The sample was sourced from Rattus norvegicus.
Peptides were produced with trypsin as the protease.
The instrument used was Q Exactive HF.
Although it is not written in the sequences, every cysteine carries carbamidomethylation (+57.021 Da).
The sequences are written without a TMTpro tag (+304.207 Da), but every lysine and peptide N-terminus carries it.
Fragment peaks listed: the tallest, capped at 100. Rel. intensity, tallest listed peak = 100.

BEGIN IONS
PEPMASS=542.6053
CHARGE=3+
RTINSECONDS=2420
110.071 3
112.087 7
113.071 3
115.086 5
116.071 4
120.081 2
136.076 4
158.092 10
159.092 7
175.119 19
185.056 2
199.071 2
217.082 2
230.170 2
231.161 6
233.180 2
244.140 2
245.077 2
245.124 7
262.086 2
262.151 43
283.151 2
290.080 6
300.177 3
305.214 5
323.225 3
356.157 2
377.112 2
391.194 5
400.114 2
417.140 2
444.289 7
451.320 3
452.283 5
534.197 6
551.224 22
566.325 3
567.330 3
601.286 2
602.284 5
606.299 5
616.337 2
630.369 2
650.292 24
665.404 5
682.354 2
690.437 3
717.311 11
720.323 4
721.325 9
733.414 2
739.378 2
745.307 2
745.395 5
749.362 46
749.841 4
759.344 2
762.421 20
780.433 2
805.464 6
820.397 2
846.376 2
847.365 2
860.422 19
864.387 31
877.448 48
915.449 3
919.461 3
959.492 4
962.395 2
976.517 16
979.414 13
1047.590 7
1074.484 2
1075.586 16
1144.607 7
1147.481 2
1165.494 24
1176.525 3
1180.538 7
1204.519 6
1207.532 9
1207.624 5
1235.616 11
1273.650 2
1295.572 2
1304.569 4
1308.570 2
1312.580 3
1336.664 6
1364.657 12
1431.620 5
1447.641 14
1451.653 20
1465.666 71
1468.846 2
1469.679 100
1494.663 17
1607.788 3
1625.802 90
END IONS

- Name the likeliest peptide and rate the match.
    RWDDVVCESR - 99%

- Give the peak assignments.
  immonium R-NH3 (112.087); y(1)-NH3 (158.092); immonium W (159.092); y(1) (175.119); int(ES-H2O) (199.071); int(ES) (217.082); b(1)^2 (231.161); y(2)-H2O (244.140); y(2)-NH3 (245.124); int(CE-CO) (262.086); y(2) (262.151); int(CE) (290.080); tag ion (305.214); int(CES) (377.112); y(3) (391.194); int(WDD) (417.140); y(4)-NH3 (534.197); y(4) (551.224); b(2)-NH3 (630.369); y(5) (650.292); b(3)-NH3 (745.395); y(6) (749.362); b(3) (762.421); y(7)-H2O (846.376); y(7)-NH3 (847.365); b(4)-NH3 (860.422); y(7) (864.387); b(4) (877.448); b(5)-NH3 (959.492); y(8)-NH3 (962.395); b(5) (976.517); y(8) (979.414); a(6) (1047.590); b(6) (1075.586); y(9)-H2O (1147.481); y(9) (1165.494); a(7) (1207.624); b(7) (1235.616); a(8) (1336.664); b(8) (1364.657); parent (1625.802)

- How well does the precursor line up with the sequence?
  The error is -0.7 ppm, given a calculated m/z of 542.6057.

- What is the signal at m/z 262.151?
  The peak at m/z 262.151 comes from y(2), that is, the last 2 residues (SR), charge 1+.

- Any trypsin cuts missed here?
  Yes; the enzyme missed 1, after R1.